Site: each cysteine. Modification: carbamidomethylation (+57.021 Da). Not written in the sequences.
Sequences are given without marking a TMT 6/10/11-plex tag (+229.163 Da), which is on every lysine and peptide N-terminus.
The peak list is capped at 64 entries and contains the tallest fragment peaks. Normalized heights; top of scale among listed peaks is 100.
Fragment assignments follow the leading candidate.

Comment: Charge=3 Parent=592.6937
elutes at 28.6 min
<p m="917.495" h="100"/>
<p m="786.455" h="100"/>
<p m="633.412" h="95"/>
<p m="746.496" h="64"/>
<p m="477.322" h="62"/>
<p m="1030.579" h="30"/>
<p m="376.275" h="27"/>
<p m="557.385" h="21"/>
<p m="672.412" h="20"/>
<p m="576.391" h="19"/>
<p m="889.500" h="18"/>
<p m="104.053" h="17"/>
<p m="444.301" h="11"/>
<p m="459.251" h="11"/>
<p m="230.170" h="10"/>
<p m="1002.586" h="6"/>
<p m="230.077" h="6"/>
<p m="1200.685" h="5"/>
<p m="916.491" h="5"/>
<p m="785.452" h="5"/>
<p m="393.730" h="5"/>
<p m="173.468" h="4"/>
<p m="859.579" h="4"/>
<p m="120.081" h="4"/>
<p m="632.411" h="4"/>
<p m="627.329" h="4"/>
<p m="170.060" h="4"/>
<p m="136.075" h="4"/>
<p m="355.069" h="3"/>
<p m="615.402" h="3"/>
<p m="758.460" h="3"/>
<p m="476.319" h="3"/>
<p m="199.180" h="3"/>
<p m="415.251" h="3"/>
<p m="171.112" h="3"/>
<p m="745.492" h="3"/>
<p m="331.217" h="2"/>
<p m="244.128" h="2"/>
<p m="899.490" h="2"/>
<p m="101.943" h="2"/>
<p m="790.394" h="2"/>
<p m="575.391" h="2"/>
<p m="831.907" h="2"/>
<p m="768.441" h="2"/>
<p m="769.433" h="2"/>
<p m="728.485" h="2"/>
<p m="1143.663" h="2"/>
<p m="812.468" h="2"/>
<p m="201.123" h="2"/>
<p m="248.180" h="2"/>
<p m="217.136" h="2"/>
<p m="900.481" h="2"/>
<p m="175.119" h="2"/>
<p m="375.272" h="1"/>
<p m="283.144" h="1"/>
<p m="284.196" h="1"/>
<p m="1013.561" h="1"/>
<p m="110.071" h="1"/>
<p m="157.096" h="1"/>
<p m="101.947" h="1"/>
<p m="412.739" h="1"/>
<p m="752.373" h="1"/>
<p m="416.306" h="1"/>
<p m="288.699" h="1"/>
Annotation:
376.275  y1 +K
477.322  y2 +T
576.391  y3 +V
288.699  y3++
633.412  y4 +G
746.496  y5 +I
859.579  y6 +I
331.217  b1 +T
444.301  b2 +I
557.385  b3 +I
672.412  b4 +N[Deamidated]
786.455  b5 +N
917.495  b6 +M
1030.579  b7 +I
1143.663  b8 +I
1200.685  b9 +G
615.402  y4-H2O
728.485  y5-H2O
768.441  b5-H2O
769.433  b5-NH3
899.490  b6-H2O
1013.561  b7-NH3
416.306  a2
758.460  a5
889.500  a6
1002.586  a7
157.096  internal GV
171.112  internal IG
201.123  internal VT
230.077  internal N[Deamidated]N
284.196  internal IIG
104.053  immonium M
230.170  intact tag
Interpretation: TIIN[Deamidated]NMIIGVTK
Conf.: almost certain, 98%
Theoretical neutral mass: 1775.0632 Da
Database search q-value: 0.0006
Source protein: 60S ribosomal protein l9-like protein (CTHT_0009740, G0S0E5)
Location: 110-121
Observed mass: 1775.059 Da
Residues whose order the peaks leave open: none

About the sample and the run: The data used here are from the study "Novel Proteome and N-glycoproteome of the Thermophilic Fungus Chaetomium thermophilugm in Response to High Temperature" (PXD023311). The sample was obtained from Thermochaetoides thermophila. Experimental condition: strain: CGMCC 3.17990; material: mycelium; medium: CCM medium; time: 3 days growth; temperature: 30, 50 and 55 °C mixed in one TMT set; fraction: 16. Digestion was done with trypsin. The fragmentation method was HCD, and the measurements were made on Q Exactive Plus.